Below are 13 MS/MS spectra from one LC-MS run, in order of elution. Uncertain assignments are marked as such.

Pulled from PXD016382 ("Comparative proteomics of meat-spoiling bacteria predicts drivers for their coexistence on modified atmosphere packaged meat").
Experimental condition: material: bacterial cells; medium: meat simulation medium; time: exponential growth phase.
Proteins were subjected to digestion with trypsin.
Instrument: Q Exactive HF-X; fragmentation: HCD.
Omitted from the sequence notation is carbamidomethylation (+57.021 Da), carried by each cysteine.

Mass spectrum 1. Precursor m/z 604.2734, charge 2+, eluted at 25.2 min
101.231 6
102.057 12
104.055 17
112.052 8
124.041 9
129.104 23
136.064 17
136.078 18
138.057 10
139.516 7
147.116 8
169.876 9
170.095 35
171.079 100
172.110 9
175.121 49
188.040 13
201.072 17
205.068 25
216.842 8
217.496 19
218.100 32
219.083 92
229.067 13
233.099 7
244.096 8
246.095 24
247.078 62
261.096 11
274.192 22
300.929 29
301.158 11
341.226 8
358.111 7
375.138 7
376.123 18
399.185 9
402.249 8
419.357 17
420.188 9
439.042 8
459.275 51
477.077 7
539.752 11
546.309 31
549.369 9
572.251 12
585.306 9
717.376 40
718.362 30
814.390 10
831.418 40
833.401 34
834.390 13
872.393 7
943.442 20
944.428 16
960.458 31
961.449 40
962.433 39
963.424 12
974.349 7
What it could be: unknown

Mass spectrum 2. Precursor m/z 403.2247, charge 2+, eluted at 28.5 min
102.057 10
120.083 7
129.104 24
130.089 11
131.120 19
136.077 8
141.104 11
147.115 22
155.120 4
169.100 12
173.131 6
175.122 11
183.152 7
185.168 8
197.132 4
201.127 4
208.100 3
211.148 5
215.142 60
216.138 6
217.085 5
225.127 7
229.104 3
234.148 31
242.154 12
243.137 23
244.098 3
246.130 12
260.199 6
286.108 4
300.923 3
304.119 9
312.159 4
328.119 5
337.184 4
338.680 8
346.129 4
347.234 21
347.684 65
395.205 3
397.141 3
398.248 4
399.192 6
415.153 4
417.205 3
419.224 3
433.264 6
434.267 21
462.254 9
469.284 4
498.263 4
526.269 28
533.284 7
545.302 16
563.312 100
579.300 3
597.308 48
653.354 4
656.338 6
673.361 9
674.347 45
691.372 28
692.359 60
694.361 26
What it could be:
* LEESLSK (prob. 95%)
Identified fragments: {"147.115": "y1", "234.148": "y2", "347.234": "y3", "434.267": "y4", "563.312": "y5", "692.359": "y6", "243.137": "b2", "129.104": "y1-18", "130.089": "y1-17", "216.138": "y2-18", "545.302": "y5-18", "674.347": "y6-18", "225.127": "b2-18", "215.142": "a2", "173.131": "internal-SL-28", "201.127": "internal-SL", "217.085": "internal-ES", "328.119": "internal-EES-18", "346.129": "internal-EES", "417.205": "internal-ESLS", "102.057": "Imm-E"}

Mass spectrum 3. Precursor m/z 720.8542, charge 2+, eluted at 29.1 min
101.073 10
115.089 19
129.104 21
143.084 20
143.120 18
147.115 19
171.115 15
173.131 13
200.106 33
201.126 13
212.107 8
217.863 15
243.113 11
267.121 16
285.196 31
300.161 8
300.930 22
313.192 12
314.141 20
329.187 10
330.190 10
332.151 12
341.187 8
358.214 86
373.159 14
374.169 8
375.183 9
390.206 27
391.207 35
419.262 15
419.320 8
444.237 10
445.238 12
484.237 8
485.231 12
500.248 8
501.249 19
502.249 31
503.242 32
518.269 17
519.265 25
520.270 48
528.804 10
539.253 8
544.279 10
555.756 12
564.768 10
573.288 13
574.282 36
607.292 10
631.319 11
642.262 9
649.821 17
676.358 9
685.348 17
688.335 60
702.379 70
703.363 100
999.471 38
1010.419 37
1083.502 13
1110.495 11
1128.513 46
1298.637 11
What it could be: none found

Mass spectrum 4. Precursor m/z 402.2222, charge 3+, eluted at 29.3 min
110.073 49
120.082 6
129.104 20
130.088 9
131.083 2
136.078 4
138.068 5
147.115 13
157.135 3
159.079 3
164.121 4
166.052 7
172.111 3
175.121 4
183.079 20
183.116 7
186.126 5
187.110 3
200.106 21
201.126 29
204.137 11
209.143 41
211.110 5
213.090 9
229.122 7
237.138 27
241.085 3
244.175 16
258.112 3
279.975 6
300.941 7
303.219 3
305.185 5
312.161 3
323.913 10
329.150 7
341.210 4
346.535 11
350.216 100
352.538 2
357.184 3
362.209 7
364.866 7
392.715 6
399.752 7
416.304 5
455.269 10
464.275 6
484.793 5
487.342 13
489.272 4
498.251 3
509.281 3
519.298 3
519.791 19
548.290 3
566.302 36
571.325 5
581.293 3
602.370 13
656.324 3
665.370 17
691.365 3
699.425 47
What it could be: unknown

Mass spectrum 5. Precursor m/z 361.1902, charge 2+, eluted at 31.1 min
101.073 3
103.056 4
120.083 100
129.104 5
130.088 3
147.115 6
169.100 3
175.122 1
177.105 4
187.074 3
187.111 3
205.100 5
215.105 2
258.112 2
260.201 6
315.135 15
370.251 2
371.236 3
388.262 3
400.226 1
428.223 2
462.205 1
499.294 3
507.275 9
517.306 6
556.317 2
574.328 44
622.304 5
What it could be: unassigned

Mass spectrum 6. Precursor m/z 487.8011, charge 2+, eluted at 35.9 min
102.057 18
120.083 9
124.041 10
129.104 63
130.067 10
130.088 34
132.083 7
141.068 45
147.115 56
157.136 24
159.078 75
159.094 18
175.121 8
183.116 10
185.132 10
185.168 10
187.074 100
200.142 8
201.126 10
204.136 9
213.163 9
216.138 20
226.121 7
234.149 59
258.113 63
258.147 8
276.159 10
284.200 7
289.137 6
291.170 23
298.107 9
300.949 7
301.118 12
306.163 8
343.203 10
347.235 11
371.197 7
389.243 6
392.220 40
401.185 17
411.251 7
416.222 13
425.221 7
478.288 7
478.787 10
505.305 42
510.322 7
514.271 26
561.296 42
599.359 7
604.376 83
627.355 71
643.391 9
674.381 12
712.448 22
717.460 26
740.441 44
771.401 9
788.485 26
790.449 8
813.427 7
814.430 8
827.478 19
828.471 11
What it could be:
* KEIKSLEK (prob. 50%)
* REDLLLSK isolated at M+1 (prob. 25%)
Identified fragments, taking the likeliest candidate: {"147.115": "y1", "276.159": "y2", "389.243": "y3", "604.376": "y5", "717.460": "y6", "258.147": "b2", "129.104": "y1-18", "130.088": "y1-17", "102.057": "Imm-E"}

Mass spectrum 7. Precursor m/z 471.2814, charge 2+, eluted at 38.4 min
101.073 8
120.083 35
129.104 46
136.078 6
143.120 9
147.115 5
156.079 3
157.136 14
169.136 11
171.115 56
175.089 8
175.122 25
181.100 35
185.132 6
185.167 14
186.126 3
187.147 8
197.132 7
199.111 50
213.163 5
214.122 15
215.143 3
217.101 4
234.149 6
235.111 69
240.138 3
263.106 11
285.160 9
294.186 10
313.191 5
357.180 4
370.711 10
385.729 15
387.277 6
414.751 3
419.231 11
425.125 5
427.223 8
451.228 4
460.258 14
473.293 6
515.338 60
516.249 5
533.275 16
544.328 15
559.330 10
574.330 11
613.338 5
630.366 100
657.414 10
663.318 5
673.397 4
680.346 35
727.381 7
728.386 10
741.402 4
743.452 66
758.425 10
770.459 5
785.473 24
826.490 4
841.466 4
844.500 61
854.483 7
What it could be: unassigned

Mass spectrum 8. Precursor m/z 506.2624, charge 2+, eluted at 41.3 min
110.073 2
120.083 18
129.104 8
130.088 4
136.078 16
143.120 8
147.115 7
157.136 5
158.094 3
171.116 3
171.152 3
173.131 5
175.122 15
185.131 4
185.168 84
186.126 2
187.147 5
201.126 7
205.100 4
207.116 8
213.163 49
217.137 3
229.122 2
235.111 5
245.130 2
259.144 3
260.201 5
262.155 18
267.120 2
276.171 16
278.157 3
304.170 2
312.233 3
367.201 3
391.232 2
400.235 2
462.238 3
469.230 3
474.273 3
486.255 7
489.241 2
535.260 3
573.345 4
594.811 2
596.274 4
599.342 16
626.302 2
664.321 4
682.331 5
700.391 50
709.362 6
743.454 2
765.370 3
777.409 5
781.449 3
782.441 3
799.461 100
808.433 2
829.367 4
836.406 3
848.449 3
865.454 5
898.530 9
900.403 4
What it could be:
* YALSDLSDK (prob. 65%)
Identified fragments: {"147.115": "y1", "664.321": "y6", "777.409": "y7", "848.449": "y8", "235.111": "b2", "129.104": "y1-18", "130.088": "y1-17", "207.116": "a2", "136.078": "Imm-Y"}
Further peaks fit a co-eluting peptide: LAM(+15.99)FCDIK/2 at m/z 507.25, with b2 185.131, y2 260.201, y4 535.260, y5 682.331, y6 829.367, y7 900.403

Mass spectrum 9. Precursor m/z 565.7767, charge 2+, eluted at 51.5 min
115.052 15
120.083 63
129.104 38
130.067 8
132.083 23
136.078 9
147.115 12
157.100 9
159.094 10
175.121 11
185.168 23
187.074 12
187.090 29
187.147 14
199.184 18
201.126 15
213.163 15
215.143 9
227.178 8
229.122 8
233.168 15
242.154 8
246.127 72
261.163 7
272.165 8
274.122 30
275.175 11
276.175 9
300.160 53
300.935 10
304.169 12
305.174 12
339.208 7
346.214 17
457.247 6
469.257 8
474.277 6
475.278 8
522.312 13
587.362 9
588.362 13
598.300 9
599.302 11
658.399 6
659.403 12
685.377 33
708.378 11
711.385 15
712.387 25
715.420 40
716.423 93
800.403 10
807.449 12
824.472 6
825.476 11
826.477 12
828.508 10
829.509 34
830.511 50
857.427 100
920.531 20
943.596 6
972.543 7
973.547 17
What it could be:
* SWGDYFVTR (prob. 90%)
Identified fragments: {"175.121": "y1", "522.312": "y4", "685.377": "y5", "800.403": "y6", "857.427": "y7", "274.122": "b2", "246.127": "a2", "120.083": "Imm-F", "136.078": "Imm-Y", "159.094": "Imm-W"}
Further peaks fit a co-eluting peptide: ADILGALQAGAK/2 at m/z 564.33, with y1 147.115, b2 187.074, y3 275.175, b3 300.160, y4 346.214, y5 474.277, y6 587.362, y7 658.399, y8 715.420, y9 828.508

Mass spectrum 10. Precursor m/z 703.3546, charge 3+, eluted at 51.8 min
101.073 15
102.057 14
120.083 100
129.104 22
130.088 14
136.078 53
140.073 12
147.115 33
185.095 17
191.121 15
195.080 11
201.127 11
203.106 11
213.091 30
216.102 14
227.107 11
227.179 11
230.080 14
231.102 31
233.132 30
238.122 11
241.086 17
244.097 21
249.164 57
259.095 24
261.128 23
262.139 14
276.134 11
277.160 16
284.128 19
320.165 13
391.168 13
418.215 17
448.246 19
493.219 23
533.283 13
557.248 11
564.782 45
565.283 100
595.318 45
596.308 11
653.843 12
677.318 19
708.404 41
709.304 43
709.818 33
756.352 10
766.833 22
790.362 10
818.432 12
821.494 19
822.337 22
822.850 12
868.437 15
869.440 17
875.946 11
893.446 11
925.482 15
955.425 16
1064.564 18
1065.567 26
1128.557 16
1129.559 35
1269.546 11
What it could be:
* EEVDTRNEADQLIFSVDK (prob. 99%)
Identified fragments: {"147.115": "y1", "448.246": "y4", "595.318": "y5", "708.404": "y6", "821.494": "y7", "818.432": "y14^2", "875.946": "y15^2", "925.482": "y16^2", "259.095": "b2", "129.104": "y1-18", "130.088": "y1-17", "241.086": "b2-18", "955.425": "b8-18", "1269.546": "b11-18", "102.057": "a1", "231.102": "a2", "101.073": "Imm-Q", "120.083": "Imm-F"}

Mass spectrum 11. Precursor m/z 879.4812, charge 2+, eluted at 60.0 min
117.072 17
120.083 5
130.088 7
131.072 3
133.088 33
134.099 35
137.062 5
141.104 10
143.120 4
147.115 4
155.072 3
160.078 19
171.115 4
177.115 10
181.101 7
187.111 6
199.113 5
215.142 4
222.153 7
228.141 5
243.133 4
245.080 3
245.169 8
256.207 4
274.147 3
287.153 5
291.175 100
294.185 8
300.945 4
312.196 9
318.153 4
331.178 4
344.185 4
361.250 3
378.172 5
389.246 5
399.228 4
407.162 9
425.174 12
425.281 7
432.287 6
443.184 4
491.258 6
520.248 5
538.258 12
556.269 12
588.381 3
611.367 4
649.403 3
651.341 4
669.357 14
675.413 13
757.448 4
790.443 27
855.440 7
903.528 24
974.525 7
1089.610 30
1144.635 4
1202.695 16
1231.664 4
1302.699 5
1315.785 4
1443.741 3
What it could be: no reliable match

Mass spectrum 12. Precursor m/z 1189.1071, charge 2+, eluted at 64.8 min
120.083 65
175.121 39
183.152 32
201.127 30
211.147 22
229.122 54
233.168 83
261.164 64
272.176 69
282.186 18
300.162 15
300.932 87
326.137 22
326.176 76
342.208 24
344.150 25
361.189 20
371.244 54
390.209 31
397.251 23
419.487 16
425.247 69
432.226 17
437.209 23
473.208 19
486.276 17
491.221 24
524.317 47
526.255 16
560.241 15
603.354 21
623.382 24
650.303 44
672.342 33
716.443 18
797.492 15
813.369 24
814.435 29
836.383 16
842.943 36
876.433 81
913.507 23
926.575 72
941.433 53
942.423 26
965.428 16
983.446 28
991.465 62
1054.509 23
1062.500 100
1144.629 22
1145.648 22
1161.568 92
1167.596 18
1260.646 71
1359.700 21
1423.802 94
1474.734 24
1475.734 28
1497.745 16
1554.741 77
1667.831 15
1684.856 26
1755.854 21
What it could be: no confident match

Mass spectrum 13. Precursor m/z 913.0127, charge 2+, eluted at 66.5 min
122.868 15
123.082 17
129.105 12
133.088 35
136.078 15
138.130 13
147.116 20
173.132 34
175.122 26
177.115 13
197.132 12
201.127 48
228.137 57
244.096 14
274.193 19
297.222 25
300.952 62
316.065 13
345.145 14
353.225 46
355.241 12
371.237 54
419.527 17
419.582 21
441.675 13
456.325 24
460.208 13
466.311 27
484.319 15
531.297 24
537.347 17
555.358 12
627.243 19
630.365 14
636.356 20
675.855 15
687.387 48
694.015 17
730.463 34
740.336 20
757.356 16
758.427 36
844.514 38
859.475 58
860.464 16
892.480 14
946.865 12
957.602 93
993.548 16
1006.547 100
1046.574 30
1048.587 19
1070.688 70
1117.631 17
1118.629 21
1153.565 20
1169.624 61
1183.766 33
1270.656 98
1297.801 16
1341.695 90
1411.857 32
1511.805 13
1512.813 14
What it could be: no peptide assigned